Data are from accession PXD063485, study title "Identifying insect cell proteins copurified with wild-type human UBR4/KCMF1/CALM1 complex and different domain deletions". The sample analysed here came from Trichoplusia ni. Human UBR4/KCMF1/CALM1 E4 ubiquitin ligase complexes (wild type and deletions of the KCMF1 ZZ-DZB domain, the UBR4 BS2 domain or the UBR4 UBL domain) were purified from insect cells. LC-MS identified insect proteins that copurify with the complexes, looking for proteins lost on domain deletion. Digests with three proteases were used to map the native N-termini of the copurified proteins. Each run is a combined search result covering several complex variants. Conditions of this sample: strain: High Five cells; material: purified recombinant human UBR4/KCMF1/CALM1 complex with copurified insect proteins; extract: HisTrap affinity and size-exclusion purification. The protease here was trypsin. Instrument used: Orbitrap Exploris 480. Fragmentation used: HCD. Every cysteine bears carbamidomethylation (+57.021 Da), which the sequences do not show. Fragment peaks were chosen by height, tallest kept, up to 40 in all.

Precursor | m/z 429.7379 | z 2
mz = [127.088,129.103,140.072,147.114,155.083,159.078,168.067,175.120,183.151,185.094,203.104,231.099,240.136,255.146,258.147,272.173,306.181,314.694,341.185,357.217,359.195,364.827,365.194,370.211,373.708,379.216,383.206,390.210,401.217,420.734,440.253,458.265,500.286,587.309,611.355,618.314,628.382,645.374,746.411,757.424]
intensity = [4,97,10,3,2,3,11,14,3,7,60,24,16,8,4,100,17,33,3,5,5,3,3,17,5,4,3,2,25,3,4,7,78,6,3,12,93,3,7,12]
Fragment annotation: 272.173 (y2); 628.382 (y5); 500.286 (y4); 203.104 (a2); 314.694 (y5++); 401.217 (y3); 231.099 (b2); 306.181 (y5-NH3++); 370.211 (y6-H2O++); 240.136 (EK-H2O internal); 175.120 (y1); 757.424 (y6); 255.146 (y2-NH3); 458.265 (b4); 587.309 (b5); 357.217 (EKV internal); 359.195 (b3); 258.147 (EK internal); 440.253 (b4-H2O); 379.216 (y6++); 420.734 (p-H2O++); 383.206 (y3-H2O); 611.355 (y5-NH3); 341.185 (b3-H2O)
Ranking:
1) TEKVEPR [confident, 99%]
Modifications: none
Molecular formula: C36H63N11O13
Error: +0.7 ppm
Share of listed intensity explained: 75%
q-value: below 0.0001
From protein: Uncharacterized protein LOC113496134 (LOC113496134, A0A7E5VRY9)
Taxon: Trichoplusia ni
Observed mass: 857.461 Da